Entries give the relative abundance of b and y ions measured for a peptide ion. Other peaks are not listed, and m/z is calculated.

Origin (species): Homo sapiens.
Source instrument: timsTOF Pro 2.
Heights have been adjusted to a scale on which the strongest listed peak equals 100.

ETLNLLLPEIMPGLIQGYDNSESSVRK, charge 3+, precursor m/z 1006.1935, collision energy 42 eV
571.309:64 "b5"
684.393:32 "b6"
797.477:32 "b7"
875.442:100 "y16++"
894.529:19 "b8"
906.464:19 "y8"
1110.552:100 "y20++"
1167.094:24 "y21++"
1223.636:7 "y22++"
1241.576:36 "y11"
1280.178:80 "y23++"
1337.199:79 "y24++"
1393.741:57 "y25++"
1435.734:44 "b26++"

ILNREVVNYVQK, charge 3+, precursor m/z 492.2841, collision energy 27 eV
374.240:35 "y3"
497.319:22 "b4"
567.817:49 "y9++"
624.838:61 "y10++"
626.362:47 "b5"
651.346:35 "y5"
681.380:100 "y11++"
725.430:44 "b6"
750.414:33 "y6"
824.499:36 "b7"
1101.605:49 "b9"
1200.674:36 "b10"

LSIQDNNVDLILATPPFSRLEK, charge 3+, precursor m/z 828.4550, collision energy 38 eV
487.277:100 "y8++"
573.319:66 "y10++"
629.861:75 "y11++"
785.379:71 "b7"
800.459:51 "y14++"
849.993:61 "y15++"
884.447:94 "b8"
964.036:58 "y17++"
973.547:76 "y8"
999.474:56 "b9"
1021.549:62 "y18++"
1074.594:52 "y9"
1085.579:77 "y19++"
1112.558:33 "b10"
1142.121:54 "y20++"
1258.715:40 "y11"
1338.726:12 "b12"

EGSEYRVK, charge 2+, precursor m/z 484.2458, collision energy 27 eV
246.181:94 "y2"
402.282:67 "y3"
565.346:49 "y4"
694.388:67 "y5"
722.310:89 "b6"
781.420:59 "y6"
821.379:100 "b7"
838.442:65 "y7"

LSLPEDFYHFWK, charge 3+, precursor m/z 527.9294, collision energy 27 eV
333.192:18 "y2"
480.261:35 "y3"
586.264:48 "y8++"
617.319:16 "y4"
634.790:100 "y9++"
691.332:27 "y10++"
734.848:15 "y11++"
780.383:19 "y5"
927.451:14 "y6"
1042.478:24 "y7"
1171.521:27 "y8"
1268.573:29 "y9"

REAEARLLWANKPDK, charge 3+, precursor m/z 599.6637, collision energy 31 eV
357.188:5 "b3"
359.193:75 "y3"
470.272:77 "b8++"
486.231:68 "b4"
487.287:42 "y4"
557.268:33 "b5"
563.312:74 "b9++"
598.830:31 "b10++"
601.330:37 "y5"
655.852:49 "b11++"
656.380:53 "y11++"
713.369:40 "b6"
719.899:100 "b12++"
720.902:81 "y12++"
768.426:54 "b13++"
820.941:40 "y14++"
825.939:54 "b14++"
826.453:68 "b7"
858.447:97 "y7"
939.537:52 "b8"
971.531:28 "y8"
1310.696:17 "b11"

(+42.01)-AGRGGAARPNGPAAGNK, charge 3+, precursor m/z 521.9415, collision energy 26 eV
370.202:94 "b8++"
588.305:81 "b13++"
614.326:34 "y7"
619.323:8 "y14++"
623.824:100 "b14++"
652.334:81 "b15++"
709.356:74 "b16++"
825.421:49 "y9"

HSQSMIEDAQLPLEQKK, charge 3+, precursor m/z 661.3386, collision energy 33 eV
371.727:66 "y6++"
403.266:32 "y3"
407.182:71 "b7++"
500.214:70 "b9++"
571.229:33 "b5"
620.785:75 "b11++"
684.313:22 "b6"
742.446:100 "y6"
813.356:48 "b7"
922.975:28 "y16++"
928.383:34 "b8"
999.420:37 "b9"
1127.479:5 "b10"
1240.563:28 "b11"

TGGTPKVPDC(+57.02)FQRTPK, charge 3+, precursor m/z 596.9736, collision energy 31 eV
317.146:93 "b4"
468.740:100 "y7++"
501.314:37 "y4"
574.779:96 "y9++"
641.362:50 "b7"
688.361:83 "y11++"
736.888:60 "y12++"
787.411:57 "y13++"
815.922:48 "y14++"
844.433:61 "y15++"
1013.472:57 "b10"
1148.552:17 "y9"
1247.620:22 "y10"